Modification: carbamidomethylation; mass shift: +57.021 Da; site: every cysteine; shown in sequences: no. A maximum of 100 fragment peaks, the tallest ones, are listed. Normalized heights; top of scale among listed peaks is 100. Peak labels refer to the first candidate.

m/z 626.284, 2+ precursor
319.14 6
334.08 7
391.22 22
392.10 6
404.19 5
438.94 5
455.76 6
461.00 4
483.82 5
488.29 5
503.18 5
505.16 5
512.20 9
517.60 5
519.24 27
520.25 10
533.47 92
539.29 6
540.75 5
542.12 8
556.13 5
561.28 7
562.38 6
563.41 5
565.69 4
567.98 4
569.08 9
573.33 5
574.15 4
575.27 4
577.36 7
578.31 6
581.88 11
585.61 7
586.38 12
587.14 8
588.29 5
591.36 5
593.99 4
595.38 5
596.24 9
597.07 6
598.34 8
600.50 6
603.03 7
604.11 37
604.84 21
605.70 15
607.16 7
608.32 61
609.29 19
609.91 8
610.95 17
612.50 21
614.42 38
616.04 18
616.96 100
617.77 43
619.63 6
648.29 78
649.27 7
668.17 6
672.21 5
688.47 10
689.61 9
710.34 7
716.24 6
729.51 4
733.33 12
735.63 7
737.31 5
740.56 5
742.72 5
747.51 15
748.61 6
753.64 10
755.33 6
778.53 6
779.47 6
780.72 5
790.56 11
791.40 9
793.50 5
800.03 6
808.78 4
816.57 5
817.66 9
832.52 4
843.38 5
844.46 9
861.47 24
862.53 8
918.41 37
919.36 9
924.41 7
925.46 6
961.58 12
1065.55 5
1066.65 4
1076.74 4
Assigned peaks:
| m/z | ion |
|---|---|
| 519.24 | y5 |
| 648.29 | y6 |
| 747.51 | y7 |
| 861.47 | y8 |
| 918.41 | y9 |
| 1065.55 | y10 |
| 533.47 | y10^2+ |
| 569.08 | y11^2+ |
| 334.08 | b3 |
| 505.16 | b5 |
| 733.33 | b7 |
| 488.29 | b5-17 |
| 586.38 | b6-18 |
| 391.22 | y3 or b4 |
| 844.46 | b9-17 or y8-17 |
| 616.96 | precursor-18^2+ |
| 520.25 | y5 13C |
| 649.27 | y6 13C |
| 748.61 | y7 13C |
| 862.53 | y8 13C |
| 919.36 | y9 13C |
| 1066.65 | y10 13C |
Sequence: DAFGNVEGASER
Chance of being right: 99%
Other possibilities: none
PTMs: none; Formula: C51H78N16O21; Matched intensity: 41%; Bond coverage: 7 of 11; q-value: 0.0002; Measured neutral mass: 1250.553 Da

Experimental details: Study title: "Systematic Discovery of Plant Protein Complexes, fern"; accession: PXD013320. The material is from Ceratopteris richardii. Conditions of this sample: run type: fraction series; material: frond extract; extract: native extract, size exclusion chromatography. Proteolysis was carried out with trypsin. Which instrument? Orbitrap Fusion. Fragment m/z values are accurate only to about 0.5.